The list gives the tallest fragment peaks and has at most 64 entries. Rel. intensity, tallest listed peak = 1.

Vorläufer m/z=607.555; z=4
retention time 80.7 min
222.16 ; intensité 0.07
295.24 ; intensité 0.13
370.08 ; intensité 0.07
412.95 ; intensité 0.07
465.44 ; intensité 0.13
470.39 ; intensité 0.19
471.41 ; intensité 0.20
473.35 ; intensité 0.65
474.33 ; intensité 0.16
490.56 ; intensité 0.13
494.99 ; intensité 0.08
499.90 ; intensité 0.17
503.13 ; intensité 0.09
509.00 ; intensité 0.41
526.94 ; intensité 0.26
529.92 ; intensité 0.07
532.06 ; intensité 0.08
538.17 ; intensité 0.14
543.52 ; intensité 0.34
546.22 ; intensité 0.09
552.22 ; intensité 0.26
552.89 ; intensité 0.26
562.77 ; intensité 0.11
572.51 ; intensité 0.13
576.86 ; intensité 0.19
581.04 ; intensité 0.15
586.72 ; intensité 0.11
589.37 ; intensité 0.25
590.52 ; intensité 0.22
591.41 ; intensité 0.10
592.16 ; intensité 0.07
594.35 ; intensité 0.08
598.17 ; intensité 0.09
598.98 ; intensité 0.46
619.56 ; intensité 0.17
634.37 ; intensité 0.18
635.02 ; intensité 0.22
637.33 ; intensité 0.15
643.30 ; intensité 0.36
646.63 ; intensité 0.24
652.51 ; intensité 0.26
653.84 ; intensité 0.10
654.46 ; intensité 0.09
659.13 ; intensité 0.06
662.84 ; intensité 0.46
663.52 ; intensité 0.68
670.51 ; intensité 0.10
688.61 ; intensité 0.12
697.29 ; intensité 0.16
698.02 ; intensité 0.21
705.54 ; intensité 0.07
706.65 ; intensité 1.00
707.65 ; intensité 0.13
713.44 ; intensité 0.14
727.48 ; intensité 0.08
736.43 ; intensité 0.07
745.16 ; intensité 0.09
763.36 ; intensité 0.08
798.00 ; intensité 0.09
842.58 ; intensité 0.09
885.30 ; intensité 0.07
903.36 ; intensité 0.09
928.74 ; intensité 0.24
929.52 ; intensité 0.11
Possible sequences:
- DLHESSFSLSGSQIDDHVPK[TMT6plex]	99%
Share of listed intensity explained: 41% | Bond coverage: 10 of 19 | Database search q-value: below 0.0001 | From protein: Dihydropyrimidinase-related protein 5 (DPYSL5, Q9BPU6) | Residues: 527-546 | Taxon: Homo sapiens | Observed mass: 2426.191 Da
Annotated peaks:
473.35,y2
572.51,y3
412.95,y5(2+)
470.39,y6(2+)
526.94,y7(2+)
662.84,y10(2+)
706.65,y11(2+)
763.36,y12(2+)
538.17,y13(3+)
903.36,b8
552.22,b10(2+)
581.04,b11(2+)
688.61,b13(2+)
745.16,b14(2+)
928.74,b17(2+)
885.30,b8-H2O
543.52,b10-H2O(2+)
509.00,b9(2+) or y12(3+)
474.33,y2 isotope

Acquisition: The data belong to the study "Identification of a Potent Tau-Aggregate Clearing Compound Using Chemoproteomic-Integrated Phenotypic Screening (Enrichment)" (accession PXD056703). Biological source: Homo sapiens. The sample: strain: SH-SY5Y; material: cell lysate; extract: streptavidin enrichment of probe-labelled proteins. Protease for the digest: trypsin. Spectra from Orbitrap Fusion Lumos, fragmentation method CID. Low-resolution MS/MS; allow 0.5 m/z on fragment masses.